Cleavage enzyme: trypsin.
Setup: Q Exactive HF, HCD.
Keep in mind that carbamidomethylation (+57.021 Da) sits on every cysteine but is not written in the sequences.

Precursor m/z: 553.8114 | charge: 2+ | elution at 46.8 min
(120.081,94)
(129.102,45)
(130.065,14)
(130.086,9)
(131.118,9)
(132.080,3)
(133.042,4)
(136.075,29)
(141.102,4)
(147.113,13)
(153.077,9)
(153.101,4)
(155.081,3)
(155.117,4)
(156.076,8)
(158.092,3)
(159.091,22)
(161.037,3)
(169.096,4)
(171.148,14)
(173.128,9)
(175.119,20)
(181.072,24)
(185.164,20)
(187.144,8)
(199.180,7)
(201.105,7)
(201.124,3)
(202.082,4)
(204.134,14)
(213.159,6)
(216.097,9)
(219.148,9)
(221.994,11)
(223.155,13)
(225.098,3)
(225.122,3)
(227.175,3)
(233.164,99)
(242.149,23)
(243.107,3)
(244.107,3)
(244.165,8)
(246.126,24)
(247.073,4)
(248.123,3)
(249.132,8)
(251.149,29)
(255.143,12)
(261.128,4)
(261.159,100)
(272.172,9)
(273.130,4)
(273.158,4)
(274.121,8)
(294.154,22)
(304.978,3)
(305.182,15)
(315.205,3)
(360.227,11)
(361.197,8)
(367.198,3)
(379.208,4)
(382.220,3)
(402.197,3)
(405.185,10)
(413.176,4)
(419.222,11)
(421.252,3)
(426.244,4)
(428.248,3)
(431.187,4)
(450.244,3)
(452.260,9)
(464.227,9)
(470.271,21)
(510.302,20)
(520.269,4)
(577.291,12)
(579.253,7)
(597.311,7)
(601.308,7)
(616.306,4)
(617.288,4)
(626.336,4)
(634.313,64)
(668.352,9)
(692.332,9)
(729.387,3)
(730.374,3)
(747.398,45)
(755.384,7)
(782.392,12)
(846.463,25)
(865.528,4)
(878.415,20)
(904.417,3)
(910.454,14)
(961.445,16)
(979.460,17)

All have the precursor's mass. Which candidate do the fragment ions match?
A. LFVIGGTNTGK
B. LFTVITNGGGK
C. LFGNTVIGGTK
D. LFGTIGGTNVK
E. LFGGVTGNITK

Candidate A: LFVIGGTNTGK.

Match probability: 99%
Peaks accounted for:
  120.081 imm(F)
  129.102 y1-H2O
  130.086 y1-NH3
  147.113 y1
  185.164 VI-CO internal
  204.134 y2
  213.159 VI internal
  216.097 TN internal
  233.164 a2
  261.159 b2
  305.182 y3
  360.227 b3
  402.197 y4-NH3
  419.222 y4
  520.269 y5
  577.291 y6
  616.306 y7-H2O
  617.288 y7-NH3
  634.313 y7
  729.387 y8-H2O
  730.374 y8-NH3
  747.398 y8
  846.463 y9